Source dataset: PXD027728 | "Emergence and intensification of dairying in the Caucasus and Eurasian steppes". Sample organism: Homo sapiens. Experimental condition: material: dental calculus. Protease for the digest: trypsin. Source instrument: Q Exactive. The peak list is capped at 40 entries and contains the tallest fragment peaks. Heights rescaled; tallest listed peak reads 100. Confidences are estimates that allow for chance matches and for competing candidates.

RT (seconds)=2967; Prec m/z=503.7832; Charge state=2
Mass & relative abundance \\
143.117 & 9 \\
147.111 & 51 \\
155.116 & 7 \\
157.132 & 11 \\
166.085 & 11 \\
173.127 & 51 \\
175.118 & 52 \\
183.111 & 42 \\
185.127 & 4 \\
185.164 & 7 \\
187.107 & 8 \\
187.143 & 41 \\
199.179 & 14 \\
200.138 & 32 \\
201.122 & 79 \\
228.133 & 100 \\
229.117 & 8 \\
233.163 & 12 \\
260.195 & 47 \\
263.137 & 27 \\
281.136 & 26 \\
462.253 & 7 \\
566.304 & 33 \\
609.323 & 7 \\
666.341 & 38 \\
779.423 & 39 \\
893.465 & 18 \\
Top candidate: INLGFSN[+0.9840]LK
Certainty: very high, 99%
Modified residues: deamidation on N7 | Error: +2.3 ppm | Intensity explained: 55% | Cleavages seen: 7 of 8 | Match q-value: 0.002 | Protein match: Scavenger receptor cysteine-rich domain-containing protein DMBT1 (DMBT1, Q9UGM3) | Taxon: Homo sapiens | Observed mass: 1005.552 Da
What each peak is: [(147.111, "y1 +K"), (260.195, "y2 +L"), (462.253, "y4 +SN[+0.9840]"), (609.323, "y5 +F"), (666.341, "y6 +G"), (779.423, "y7 +L"), (893.465, "y8 +N"), (228.133, "b2 +IN"), (200.138, "a2"), (201.122, "N[+0.9840]L-CO internal"), (229.117, "N[+0.9840]L internal")]